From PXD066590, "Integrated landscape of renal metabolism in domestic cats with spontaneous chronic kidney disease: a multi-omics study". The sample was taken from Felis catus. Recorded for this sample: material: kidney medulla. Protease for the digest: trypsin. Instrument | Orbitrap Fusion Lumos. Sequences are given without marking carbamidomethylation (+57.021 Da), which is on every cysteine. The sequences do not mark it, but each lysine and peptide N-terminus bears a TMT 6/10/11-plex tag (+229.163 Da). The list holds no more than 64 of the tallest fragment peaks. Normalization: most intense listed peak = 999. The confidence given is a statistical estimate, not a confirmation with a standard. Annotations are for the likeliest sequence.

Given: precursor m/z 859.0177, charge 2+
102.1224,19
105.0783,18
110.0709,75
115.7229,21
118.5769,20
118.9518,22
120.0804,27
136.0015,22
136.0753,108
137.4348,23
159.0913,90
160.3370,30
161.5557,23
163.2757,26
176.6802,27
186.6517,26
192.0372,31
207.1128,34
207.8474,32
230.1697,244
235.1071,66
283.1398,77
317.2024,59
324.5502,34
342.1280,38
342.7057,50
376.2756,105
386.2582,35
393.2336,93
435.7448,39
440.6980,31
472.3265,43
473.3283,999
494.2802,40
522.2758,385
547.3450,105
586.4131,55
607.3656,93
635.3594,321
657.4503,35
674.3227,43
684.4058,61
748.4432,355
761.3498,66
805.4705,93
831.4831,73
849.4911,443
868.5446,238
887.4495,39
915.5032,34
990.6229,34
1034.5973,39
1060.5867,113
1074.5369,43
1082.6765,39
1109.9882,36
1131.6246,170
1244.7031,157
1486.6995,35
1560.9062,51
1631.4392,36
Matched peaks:
y1 +K: 376.2756
y2 +P: 473.3283
y3 +I: 586.4131
y4 +A: 657.4503
y6 +PN: 868.5446
y8 +LT: 1082.6765
b1 +Y: 393.2336
b2 +E: 522.2758
b3 +I: 635.3594
b4 +L: 748.4432
b5 +T: 849.4911
b7 +PN: 1060.5867
b8 +A: 1131.6246
b9 +I: 1244.7031
b5-H2O: 831.4831
a2: 494.2802
a3: 607.3656
PNA internal: 283.1398
Y immonium: 136.0753
whole tag: 230.1697
Top hit: YEILTPNAIPK - very high
Elemental formula: C75[13C]8H135N15[15N]2O21
Precursor mass error: -1.1 ppm
Backbone bonds with an ion: 9 of 10
Order not fixed by the main ion series: P6-N7